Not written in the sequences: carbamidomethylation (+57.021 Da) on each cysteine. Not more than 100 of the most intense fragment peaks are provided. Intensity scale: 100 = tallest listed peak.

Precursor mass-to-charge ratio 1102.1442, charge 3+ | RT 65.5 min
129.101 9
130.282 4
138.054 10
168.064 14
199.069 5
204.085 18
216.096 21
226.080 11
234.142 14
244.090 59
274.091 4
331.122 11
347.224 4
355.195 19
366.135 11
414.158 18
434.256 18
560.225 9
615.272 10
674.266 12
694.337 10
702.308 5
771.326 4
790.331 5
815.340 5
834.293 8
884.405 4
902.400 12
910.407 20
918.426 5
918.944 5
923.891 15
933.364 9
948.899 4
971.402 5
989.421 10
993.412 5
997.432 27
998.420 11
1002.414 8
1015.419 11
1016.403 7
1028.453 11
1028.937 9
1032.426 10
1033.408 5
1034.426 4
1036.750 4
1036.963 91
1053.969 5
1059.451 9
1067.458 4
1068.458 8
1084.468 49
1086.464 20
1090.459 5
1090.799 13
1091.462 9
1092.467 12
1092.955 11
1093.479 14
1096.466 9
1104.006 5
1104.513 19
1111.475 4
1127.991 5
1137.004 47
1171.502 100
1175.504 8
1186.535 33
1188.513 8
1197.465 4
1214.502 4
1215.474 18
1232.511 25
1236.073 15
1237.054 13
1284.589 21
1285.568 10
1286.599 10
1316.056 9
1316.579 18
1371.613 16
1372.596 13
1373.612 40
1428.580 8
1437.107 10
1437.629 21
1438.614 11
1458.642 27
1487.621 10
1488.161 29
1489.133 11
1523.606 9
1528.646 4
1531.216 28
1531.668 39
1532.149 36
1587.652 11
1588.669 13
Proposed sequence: NESTQNCVVAEPEKMESSISSSSEEMSLSK
Match probability: 99%
Close rivals: none
Mods: only the fixed ones
Chemical formula: C131H218N36O57S3
Calculated mass: 3303.4429 Da
Share of listed intensity explained: 56%
Backbone bonds with an ion: 19 of 29
From protein: Alpha-S1-casein (CSN1S1, P47710)
Protein's organism: Homo sapiens
Observed mass: 3303.411 Da
Residues whose order the peaks leave open: N1-E2, T4-Q5, A10-E11, P12-E16, S23-E24, E25-M26, S29-K30
Assigned peaks: 129.10 is y(1)-H2O | 216.10 is a(2) | 226.08 is b(2)-H2O | 234.14 is y(2) | 244.09 is b(2) | 331.12 is b(3) | 347.22 is y(3) | 355.20 is int(PEK) | 414.16 is b(4)-H2O | 434.26 is y(4) | 560.23 is b(5) | 615.27 is int(PEKME) | 674.27 is b(6) | 694.34 is y(6) | 702.31 is int(PEKMES) | 834.29 is b(7) | 910.41 is y(8) | 923.89 is b(16)++ | 933.36 is b(8) | 997.43 is y(9) | 1002.41 is b(18)-NH3++ | 1015.42 is b(9)-NH3 | 1028.45 is y(19)-NH3++ | 1032.43 is b(9) | 1036.96 is y(19)++ | 1067.46 is b(19)++ | 1084.47 is y(10) | 1092.47 is y(20)-H2O++ | 1092.96 is y(20)-NH3++ | 1096.47 is precursor-NH3+++ | 1127.99 is y(21)-H2O++ | 1137.00 is y(21)++ | 1171.50 is y(11) | 1186.54 is y(22)++ | 1214.50 is b(11)-H2O | 1215.47 is b(11)-NH3 | 1232.51 is b(11) | 1236.07 is y(23)++ | 1284.59 is y(12) | 1371.61 is y(13) | 1458.64 is y(14)

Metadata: The biological material was derived from Homo sapiens. Global proteomics of tracheal aspirate and plasma from intubated extremely premature infants with lung injury, to find the composition and origin of lung fluid proteins and candidate biomarkers of later respiratory outcome. This deposit contains tracheal aspirate and plasma runs from different infants. Recorded for this sample: material: tracheal aspirate; clinical group: intubated premature infant with lung injury. Digestion of the proteins employed trypsin. Mass spectrometer: Q Exactive. Fragmentation method: HCD.